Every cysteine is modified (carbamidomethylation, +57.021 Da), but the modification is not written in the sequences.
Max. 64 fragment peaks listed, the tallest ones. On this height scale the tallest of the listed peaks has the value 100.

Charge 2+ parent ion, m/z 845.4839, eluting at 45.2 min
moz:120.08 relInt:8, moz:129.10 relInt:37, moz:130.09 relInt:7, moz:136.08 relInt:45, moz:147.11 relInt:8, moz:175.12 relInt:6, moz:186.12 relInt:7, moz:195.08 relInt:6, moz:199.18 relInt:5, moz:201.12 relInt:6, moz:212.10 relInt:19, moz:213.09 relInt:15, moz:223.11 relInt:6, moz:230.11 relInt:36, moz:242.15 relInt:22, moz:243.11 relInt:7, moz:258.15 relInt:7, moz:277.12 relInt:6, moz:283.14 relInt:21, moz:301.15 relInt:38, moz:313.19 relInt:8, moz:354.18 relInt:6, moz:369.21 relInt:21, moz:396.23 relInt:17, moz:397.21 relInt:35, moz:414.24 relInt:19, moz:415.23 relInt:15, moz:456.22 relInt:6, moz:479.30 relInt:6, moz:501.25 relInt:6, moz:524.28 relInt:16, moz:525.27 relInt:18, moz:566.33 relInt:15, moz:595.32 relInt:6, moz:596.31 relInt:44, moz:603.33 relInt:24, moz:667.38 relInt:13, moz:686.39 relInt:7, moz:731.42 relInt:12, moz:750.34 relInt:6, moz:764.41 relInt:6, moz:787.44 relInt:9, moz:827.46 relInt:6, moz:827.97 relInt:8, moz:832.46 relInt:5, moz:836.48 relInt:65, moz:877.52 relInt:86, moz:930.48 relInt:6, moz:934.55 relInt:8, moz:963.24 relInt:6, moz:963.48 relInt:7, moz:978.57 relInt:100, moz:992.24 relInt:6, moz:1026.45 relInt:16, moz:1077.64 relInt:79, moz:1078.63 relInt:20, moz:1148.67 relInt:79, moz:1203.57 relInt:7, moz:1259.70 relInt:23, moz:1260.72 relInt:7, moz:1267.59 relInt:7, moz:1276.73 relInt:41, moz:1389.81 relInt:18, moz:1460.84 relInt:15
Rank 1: QTALQAVTPITSFGKK, 99%
Modifications: none | Chemical formula: C76H128N20O23 | Monoisotopic mass: 1688.9461 Da | Bond coverage: 11 of 15 | Neutral mass: 1688.953 Da | Stretches of unproven order: Q1-T2, P9-I10, F13-K15
What each peak is:
m/z 120.08: F immonium
m/z 129.10: y(1)-H2O
m/z 130.09: y(1)-NH3
m/z 147.11: y(1)
m/z 186.12: internal-GK
m/z 201.12: internal-VT
m/z 212.10: b(2)-H2O
m/z 213.09: b(2)-NH3
m/z 230.11: b(2)
m/z 242.15: internal-LQ
m/z 283.14: b(3)-H2O
m/z 301.15: b(3)
m/z 313.19: internal-ALQ
m/z 369.21: internal-AVTP
m/z 396.23: b(4)-H2O
m/z 397.21: b(4)-NH3
m/z 414.24: b(4)
m/z 479.30: y(4)
m/z 524.28: b(5)-H2O
m/z 525.27: b(5)-NH3
m/z 566.33: y(5)
m/z 595.32: b(6)-H2O
m/z 596.31: b(6)-NH3
m/z 667.38: y(6)
m/z 836.48: p-H2O 2+
m/z 877.52: y(8)
m/z 978.57: y(9)
m/z 1077.64: y(10)
m/z 1148.67: y(11)
m/z 1259.70: y(12)-NH3
m/z 1276.73: y(12)
m/z 1389.81: y(13)
m/z 1460.84: y(14)

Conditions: Sample origin: Homo sapiens. Fragmentation by HCD.